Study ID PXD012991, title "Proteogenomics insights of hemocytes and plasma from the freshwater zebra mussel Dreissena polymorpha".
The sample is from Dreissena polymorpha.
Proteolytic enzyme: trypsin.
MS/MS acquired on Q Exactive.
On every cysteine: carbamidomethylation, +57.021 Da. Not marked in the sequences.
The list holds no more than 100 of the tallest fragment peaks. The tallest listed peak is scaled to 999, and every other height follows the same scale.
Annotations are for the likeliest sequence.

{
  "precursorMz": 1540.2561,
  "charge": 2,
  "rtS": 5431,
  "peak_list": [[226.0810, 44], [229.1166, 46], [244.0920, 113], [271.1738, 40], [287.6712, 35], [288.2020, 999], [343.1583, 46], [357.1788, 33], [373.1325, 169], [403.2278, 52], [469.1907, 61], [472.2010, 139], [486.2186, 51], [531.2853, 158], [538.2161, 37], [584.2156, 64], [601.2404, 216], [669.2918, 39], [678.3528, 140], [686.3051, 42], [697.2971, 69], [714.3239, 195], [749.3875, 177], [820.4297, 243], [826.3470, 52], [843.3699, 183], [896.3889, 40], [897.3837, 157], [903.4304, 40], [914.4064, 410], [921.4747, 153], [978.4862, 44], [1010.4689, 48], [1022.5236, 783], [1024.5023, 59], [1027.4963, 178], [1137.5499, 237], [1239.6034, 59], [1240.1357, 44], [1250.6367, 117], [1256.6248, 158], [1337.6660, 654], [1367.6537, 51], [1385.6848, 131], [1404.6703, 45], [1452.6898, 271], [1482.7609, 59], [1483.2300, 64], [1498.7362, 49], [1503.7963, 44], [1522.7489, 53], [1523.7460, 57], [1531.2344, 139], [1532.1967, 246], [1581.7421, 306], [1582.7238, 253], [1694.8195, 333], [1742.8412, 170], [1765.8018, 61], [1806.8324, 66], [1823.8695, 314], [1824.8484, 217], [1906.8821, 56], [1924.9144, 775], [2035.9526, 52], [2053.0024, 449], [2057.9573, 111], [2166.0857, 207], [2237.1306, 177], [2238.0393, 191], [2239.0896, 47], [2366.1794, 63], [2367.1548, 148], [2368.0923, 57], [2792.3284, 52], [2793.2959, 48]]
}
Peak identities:
226.0810  internal NE-H2O
229.1166  b2
244.0920  internal NE
271.1738  y2-NH3
288.2020  y2
343.1583  b3
357.1788  internal LNE
373.1325  internal NEE
403.2278  y3
472.2010  b4
486.2186  internal LNEE
531.2853  y4
584.2156  b5-NH3
601.2404  b5
678.3528  y5
697.2971  b6-NH3
714.3239  b6
749.3875  y6
820.4297  y7
826.3470  b7-NH3
843.3699  b7
896.3889  b8-H2O
897.3837  b8-NH3
903.4304  y16-H2O++
914.4064  b8
921.4747  y8
1010.4689  b9-NH3
1022.5236  y9
1027.4963  b9
1137.5499  y10
1239.6034  b11-NH3
1240.1357  y22++
1250.6367  y11
1256.6248  b11
1337.6660  y12
1367.6537  b12-H2O
1385.6848  b12
1452.6898  y13
1482.7609  y26++
1498.7362  b13
1531.2344  p-H2O++
1581.7421  y14
1694.8195  y15
1742.8412  b15
1806.8324  y16-NH3
1823.8695  y16
1906.8821  y17-H2O
1924.9144  y17
2035.9526  y18-NH3
2053.0024  y18
2057.9573  b18
2166.0857  y19
2237.1306  y20
2366.1794  y21
2792.3284  b25
Hits:
* DLNEELEALKTELEDSLDTTAAFQDLR [0.99]
Molecular formula: C131H211N33O52
Calculated monoisotopic mass: 3078.4881 Da
Precursor error: +3.1 ppm
Backbone bonds with an ion: 25 of 26